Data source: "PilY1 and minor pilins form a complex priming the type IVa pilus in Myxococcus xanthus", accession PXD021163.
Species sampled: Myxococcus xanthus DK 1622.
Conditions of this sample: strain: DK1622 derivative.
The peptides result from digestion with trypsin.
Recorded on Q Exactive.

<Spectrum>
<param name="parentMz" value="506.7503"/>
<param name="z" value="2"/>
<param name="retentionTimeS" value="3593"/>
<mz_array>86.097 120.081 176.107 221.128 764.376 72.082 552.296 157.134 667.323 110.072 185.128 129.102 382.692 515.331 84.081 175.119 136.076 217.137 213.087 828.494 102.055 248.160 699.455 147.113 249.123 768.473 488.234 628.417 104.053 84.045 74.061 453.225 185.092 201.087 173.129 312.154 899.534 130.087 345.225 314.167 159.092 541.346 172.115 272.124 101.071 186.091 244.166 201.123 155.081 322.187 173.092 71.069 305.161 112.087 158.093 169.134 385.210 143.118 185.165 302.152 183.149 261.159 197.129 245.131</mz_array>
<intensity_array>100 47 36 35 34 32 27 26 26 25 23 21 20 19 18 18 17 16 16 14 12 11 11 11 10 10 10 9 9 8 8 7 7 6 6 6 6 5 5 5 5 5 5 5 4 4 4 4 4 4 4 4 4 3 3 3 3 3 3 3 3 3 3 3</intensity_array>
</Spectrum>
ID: FTPDVMFR
Confidence in the match: 99%
Competing matches: none
PTMs: none; Elemental formula: C47H69N11O12S; Error: +1.2 ppm; Explained intensity: 36%; Bond coverage: 6 of 7; Precursor neutral mass: 1011.486 Da; Order taken from the database: F1-T2
Fragment assignments:
  72.082 Imm-V
  74.061 Imm-T
  104.053 Imm-M
  112.087 Imm-R-NH3
  120.081 Imm-F
  158.093 y1-NH3
  175.119 y1
  221.128 a2
  249.123 b2
  305.161 y2-NH3
  312.154 int. PDV
  322.187 y2
  382.692 y6^2
  453.225 y3
  552.296 y4
  667.323 y5
  764.376 y6
Looks chimeric with: LAEALGLGLR, charge 2, m/z 506.81; its peaks: b2 185.128, y3 345.225, b4 385.210, y5 515.331, y6 628.417, y7 699.455, y8 828.494, y9 899.534